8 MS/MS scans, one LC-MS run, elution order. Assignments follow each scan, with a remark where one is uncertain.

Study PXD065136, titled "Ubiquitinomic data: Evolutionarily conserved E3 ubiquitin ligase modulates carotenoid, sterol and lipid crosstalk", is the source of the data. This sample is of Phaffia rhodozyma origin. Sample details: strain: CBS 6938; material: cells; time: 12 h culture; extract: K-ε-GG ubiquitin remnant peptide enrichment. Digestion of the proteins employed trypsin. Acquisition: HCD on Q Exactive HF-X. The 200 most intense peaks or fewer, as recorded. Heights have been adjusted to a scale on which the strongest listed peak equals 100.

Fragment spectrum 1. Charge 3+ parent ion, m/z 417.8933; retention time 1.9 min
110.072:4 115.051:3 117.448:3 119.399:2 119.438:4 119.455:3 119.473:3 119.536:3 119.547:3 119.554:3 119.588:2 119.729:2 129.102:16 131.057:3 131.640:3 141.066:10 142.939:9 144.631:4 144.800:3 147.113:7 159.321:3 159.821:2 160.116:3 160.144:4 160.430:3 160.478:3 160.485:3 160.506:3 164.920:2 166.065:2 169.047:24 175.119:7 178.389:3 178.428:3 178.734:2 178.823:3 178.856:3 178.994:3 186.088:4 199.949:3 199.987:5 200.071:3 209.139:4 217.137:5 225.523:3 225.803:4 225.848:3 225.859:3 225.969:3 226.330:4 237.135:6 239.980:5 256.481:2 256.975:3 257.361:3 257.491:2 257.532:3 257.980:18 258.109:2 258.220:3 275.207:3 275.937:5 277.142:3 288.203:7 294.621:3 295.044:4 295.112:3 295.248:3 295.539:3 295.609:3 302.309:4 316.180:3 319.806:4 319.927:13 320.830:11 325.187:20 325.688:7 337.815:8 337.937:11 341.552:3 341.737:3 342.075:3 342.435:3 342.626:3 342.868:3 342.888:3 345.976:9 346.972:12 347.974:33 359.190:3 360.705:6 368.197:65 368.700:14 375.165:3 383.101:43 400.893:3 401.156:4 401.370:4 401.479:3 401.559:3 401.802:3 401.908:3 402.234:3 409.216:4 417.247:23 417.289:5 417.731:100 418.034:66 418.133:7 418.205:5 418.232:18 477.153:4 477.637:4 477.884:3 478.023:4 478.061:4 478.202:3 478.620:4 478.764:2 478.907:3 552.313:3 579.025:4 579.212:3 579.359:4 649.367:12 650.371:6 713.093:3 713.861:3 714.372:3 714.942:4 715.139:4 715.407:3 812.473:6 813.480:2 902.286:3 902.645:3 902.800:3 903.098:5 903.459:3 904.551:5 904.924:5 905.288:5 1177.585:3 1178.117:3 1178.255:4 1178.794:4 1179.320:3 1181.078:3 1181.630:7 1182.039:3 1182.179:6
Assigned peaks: no assignments
First choice: no peptide assigned

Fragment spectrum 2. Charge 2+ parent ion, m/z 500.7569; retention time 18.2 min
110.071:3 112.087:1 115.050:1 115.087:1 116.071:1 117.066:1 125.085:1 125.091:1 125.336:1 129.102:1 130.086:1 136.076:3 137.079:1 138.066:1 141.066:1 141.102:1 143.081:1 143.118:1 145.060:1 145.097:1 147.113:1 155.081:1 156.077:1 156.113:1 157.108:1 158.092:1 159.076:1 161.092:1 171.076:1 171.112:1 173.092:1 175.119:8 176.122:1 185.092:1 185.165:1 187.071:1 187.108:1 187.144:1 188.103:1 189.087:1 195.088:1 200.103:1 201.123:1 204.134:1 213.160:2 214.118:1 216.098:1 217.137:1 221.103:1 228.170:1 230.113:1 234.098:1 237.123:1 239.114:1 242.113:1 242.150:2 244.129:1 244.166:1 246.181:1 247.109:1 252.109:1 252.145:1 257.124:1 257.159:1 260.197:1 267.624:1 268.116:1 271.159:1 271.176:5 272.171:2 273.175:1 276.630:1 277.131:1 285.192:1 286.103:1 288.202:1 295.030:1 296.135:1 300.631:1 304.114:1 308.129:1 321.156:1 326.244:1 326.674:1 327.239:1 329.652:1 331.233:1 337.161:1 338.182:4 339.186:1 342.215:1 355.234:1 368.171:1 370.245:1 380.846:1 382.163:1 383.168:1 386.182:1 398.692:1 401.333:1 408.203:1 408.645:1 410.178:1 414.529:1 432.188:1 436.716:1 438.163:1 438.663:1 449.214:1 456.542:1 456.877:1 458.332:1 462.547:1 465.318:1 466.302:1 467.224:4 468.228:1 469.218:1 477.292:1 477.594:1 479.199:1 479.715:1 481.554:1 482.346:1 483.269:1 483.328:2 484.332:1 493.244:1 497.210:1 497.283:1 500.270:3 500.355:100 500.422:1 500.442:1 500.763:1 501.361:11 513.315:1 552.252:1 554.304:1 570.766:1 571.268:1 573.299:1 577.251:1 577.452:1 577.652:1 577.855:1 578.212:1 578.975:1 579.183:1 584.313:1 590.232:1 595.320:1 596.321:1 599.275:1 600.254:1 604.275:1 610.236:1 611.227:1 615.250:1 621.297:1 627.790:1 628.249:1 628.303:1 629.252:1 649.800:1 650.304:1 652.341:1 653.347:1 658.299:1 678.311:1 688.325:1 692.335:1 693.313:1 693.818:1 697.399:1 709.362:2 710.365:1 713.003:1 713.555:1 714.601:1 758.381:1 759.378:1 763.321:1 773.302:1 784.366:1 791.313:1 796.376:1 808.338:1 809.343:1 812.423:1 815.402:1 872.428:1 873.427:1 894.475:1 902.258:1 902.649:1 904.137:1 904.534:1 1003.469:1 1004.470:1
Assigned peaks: no assignments
First choice: unassigned

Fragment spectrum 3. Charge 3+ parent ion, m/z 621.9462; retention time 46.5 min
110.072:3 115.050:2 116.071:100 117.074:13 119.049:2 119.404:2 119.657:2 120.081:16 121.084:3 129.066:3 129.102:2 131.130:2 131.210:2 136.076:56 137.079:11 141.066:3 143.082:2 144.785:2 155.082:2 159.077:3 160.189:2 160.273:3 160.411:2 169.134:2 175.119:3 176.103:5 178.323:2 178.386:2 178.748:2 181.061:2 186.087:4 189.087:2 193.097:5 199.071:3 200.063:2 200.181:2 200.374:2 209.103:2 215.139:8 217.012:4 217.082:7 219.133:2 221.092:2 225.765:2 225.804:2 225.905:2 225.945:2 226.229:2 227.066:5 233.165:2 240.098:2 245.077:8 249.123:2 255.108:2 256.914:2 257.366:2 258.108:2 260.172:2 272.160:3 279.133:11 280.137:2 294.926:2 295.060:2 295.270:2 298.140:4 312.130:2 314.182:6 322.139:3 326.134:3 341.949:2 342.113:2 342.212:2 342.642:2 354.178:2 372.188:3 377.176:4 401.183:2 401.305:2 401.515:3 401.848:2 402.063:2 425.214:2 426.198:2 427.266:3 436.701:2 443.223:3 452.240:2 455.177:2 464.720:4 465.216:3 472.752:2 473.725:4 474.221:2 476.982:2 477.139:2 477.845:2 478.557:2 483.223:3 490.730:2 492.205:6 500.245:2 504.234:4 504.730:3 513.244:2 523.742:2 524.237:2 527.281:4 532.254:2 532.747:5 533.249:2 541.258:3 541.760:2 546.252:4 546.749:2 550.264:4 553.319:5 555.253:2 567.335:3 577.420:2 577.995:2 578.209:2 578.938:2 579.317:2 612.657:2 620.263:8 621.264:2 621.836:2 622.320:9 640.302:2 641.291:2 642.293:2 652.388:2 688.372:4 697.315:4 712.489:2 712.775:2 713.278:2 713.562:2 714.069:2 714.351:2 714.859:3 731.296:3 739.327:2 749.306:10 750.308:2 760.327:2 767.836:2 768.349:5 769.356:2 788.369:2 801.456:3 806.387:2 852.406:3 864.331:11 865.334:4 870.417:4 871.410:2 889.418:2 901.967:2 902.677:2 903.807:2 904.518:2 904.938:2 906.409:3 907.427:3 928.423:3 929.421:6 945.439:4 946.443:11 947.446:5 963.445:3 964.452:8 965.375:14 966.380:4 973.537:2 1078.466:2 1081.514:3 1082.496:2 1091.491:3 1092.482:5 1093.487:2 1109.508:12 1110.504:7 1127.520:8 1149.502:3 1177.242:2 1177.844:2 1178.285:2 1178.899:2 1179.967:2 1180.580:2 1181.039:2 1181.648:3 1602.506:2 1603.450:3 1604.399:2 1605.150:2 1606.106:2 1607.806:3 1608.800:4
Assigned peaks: y3 +RSD 377.176, y4 +D 492.205, y5 +Q 620.263, y6 +E 749.306, y7 +D 864.331, y8 +T 965.375, y9 +L 1078.466, y10 +A 1149.502, b2 +ED 245.077, y6-H2O 731.296, b2-H2O 227.066, b3-H2O 326.134, b4-H2O 455.177, b5-H2O 697.315, b6-H2O 768.349, a2 217.082, y5 13C 621.264, y6 13C 750.308, b6-H2O 13C 769.356, y7 13C 865.334, y8 13C 966.380
First choice: EDVEK(+114.04)ALTDEQDRSD (high, 99%)

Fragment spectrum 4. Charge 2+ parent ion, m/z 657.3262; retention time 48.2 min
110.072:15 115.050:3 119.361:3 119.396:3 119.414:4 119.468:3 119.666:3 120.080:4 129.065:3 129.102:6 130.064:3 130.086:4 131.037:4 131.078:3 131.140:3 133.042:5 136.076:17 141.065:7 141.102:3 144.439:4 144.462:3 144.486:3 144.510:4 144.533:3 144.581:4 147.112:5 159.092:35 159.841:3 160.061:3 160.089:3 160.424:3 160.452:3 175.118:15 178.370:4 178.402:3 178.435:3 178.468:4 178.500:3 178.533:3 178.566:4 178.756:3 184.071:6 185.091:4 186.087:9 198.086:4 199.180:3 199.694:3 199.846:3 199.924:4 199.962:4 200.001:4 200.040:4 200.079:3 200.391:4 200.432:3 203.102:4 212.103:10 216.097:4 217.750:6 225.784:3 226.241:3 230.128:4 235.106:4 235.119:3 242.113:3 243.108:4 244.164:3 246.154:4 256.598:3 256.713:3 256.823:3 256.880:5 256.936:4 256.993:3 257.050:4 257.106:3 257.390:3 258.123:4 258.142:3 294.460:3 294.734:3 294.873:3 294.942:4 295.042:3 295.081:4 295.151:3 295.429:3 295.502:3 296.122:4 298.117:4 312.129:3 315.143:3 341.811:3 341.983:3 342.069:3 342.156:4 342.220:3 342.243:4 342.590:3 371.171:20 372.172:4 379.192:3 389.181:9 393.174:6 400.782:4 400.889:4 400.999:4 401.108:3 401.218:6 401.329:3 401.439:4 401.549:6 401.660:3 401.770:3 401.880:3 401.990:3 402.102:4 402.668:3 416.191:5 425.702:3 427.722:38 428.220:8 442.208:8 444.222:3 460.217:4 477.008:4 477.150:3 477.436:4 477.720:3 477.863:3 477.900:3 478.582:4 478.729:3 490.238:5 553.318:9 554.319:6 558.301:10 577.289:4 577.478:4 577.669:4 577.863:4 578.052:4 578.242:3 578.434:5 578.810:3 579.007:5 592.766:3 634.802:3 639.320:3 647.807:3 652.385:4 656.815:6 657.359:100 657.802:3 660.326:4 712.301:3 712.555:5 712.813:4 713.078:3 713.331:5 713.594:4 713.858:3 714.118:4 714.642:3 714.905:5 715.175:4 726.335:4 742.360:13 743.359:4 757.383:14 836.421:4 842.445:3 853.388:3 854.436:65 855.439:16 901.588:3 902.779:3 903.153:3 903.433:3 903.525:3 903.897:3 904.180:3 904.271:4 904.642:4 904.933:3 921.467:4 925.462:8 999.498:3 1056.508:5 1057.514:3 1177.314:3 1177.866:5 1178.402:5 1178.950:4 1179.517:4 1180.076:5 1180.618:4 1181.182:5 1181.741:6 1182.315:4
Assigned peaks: y1 +K 147.112, y8 660.326, y9 +P 757.383, y9(2+) 379.192, y10 +P 854.436, y10(2+) 427.722, y11 +A 925.462, b2 +TT 203.102, b3 +W 389.181, b4 +A 460.217, y1-H2O 129.102, y1-NH3 130.086, y10-H2O 836.421, b2-H2O 185.091, b3-H2O 371.171, b4-H2O 442.208, internal PGG 212.103, imm(W) 159.092, b3-H2O 13C 372.172, y10(2+) 13C 428.220, y10 13C 855.439
First choice: TTWAPPGGEGVGGK (fairly high, 90%)

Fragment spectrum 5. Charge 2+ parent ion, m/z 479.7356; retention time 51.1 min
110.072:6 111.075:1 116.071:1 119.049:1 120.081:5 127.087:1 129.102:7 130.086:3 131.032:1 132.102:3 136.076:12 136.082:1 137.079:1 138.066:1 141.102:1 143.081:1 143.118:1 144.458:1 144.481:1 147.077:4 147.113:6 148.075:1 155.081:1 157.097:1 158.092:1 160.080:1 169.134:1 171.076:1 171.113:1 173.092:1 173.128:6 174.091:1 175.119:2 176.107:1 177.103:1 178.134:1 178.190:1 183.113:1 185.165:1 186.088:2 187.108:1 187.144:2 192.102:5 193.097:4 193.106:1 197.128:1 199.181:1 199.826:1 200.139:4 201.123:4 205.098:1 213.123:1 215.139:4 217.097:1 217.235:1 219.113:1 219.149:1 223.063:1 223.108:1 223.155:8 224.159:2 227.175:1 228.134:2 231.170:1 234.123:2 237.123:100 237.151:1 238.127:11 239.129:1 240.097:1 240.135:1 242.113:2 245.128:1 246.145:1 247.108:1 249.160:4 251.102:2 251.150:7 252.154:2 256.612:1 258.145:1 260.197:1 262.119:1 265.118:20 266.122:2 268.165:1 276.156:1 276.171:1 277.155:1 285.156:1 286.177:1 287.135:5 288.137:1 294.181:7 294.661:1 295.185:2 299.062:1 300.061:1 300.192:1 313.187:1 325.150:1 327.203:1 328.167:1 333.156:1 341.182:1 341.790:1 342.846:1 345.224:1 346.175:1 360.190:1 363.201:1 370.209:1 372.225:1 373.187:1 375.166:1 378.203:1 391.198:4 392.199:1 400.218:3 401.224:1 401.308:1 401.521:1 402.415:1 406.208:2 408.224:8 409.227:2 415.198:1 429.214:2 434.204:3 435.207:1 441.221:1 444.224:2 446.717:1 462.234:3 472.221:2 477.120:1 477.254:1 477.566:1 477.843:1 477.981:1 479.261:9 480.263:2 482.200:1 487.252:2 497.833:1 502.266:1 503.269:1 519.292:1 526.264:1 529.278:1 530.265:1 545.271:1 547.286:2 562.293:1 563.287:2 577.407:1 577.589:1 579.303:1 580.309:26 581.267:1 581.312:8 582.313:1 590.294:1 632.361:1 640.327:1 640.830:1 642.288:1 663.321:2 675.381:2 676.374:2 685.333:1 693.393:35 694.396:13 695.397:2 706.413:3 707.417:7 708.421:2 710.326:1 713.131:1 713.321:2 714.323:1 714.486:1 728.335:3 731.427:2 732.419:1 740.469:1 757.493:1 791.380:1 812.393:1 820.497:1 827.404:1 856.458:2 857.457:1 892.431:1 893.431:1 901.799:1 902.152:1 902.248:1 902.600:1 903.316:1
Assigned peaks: no assignments
First choice: unassigned
Seems to contain ions of: LSMTLTQHYTSR [z=3] - y1 175.119, b2 201.123, y3 363.201, y4 526.264, y5 663.321, y6 791.380, y7 892.431

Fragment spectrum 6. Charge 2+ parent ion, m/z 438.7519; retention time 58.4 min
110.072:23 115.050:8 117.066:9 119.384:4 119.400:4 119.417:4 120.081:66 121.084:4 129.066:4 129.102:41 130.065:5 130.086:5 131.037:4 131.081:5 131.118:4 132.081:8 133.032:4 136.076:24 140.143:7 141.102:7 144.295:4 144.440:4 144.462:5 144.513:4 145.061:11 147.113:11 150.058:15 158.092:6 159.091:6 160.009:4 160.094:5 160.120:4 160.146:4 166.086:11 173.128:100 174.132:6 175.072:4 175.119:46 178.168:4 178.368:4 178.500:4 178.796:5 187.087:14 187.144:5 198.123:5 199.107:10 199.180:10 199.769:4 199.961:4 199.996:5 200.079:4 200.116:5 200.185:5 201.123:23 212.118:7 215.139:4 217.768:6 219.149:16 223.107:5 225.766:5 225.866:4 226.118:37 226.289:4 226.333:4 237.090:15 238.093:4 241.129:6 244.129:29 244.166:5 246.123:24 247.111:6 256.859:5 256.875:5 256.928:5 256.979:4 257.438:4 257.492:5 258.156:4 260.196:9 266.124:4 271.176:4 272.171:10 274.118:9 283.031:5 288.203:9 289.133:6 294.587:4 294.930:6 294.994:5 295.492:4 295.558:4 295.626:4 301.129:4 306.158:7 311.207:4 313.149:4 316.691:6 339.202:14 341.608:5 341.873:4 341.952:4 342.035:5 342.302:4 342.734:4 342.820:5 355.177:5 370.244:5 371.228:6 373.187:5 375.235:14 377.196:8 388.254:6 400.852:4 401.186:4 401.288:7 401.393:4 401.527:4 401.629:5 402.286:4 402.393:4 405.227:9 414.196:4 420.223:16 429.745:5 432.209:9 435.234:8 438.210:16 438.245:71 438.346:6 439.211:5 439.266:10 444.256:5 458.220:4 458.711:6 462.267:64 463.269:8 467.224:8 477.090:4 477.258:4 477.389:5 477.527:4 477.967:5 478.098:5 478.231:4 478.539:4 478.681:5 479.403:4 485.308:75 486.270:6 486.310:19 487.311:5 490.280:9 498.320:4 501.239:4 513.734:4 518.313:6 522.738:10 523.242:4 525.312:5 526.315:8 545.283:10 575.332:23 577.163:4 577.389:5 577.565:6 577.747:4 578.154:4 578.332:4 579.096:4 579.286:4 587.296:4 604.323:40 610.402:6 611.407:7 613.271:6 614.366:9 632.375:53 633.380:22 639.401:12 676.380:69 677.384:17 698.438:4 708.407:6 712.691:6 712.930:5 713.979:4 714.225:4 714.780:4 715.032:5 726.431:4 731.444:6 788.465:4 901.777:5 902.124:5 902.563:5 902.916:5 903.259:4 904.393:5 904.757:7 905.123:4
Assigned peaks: y1 +R 175.119, y2 +M 306.158, y3 +V 405.227, y4 +L 518.313, y5 +G 575.332, y6 +T 676.380, b2 +SI 201.123, y1-NH3 158.092, y2-NH3 289.133, a2 173.128, precursor-H2O(2+) 429.745, internal TGLV 371.228, a2 13C 174.132, y6 13C 677.384
First choice: SITGLVMR (fairly high, 95%)

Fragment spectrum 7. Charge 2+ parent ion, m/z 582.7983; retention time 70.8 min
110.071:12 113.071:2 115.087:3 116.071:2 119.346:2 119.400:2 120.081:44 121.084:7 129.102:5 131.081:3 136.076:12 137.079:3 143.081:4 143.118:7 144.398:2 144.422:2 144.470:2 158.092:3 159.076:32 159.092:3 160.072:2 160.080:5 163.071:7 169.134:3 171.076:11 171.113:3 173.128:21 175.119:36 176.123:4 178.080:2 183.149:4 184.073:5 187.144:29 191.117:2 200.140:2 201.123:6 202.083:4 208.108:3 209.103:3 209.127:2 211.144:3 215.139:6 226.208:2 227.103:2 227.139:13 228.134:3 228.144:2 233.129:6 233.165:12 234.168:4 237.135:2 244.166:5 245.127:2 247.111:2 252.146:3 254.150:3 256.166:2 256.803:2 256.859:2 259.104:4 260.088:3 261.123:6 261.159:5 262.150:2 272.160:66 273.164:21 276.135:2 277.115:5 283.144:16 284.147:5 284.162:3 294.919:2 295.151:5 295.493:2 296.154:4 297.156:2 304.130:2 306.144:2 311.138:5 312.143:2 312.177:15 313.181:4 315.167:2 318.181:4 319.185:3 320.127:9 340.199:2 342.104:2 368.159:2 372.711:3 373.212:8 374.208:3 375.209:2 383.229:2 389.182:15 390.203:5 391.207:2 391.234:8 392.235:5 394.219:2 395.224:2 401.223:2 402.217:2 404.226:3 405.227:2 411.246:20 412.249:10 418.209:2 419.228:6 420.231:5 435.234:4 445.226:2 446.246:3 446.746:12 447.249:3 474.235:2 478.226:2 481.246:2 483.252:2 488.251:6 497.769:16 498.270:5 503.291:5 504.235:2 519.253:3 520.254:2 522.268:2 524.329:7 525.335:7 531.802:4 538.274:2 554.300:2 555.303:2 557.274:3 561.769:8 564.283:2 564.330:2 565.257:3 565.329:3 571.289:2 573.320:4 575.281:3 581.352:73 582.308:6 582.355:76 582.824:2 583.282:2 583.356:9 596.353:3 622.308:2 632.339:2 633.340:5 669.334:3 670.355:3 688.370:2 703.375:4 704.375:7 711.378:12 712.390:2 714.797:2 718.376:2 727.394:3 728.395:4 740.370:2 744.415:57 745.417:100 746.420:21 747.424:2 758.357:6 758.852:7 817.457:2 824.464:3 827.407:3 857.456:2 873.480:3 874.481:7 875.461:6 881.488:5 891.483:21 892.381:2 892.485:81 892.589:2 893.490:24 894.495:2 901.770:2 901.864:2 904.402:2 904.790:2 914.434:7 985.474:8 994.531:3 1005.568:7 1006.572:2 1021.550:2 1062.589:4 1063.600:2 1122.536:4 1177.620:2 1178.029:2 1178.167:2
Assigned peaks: no assignments
First choice: unassigned
Seems to contain ions of: AAFGLALDTQR [z=2] - b2 143.081, y1 175.119, y3 404.226, y4 519.253, y5 632.339, y6 703.375, y8 873.480

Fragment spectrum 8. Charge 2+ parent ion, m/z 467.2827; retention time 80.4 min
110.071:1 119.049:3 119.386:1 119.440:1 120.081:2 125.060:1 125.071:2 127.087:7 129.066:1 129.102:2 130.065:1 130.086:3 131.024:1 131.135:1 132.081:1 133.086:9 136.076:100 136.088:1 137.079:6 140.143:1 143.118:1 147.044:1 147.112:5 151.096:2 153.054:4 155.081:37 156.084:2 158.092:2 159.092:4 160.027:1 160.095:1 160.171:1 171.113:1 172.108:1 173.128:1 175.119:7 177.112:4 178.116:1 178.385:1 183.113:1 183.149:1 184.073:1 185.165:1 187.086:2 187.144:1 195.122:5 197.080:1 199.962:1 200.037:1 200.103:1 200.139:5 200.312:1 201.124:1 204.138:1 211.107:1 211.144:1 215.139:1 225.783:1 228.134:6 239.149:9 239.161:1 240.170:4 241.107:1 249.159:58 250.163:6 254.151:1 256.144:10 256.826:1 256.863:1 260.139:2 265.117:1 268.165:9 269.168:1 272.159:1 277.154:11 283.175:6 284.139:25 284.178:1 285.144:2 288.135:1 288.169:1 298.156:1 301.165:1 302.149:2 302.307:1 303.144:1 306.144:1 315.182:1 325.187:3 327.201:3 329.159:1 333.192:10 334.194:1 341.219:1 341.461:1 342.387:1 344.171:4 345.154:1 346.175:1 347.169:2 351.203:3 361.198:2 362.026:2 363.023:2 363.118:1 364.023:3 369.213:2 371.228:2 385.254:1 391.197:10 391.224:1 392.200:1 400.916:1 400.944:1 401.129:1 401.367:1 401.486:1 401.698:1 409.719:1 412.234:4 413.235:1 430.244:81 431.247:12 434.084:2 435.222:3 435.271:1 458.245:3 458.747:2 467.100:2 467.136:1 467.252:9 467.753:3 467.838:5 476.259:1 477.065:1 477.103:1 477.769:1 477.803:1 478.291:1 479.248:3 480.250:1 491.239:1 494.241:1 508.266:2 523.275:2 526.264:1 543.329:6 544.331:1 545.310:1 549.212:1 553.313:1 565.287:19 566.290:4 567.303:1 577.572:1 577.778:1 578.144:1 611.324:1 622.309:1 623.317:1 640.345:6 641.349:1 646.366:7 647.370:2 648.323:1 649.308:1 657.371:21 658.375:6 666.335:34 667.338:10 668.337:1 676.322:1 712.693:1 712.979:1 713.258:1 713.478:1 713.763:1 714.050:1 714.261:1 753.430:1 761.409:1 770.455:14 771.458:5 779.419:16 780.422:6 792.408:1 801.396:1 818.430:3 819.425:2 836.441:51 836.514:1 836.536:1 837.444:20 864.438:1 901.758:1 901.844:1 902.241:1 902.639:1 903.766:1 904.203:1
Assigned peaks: no assignments
First choice: none found
Seems to contain ions of: YLNIPWK [z=2] - y1 147.112, b2 277.154, y2 333.192, b3 391.197, y3 430.244, y4 543.329, y5 657.371, y6 770.455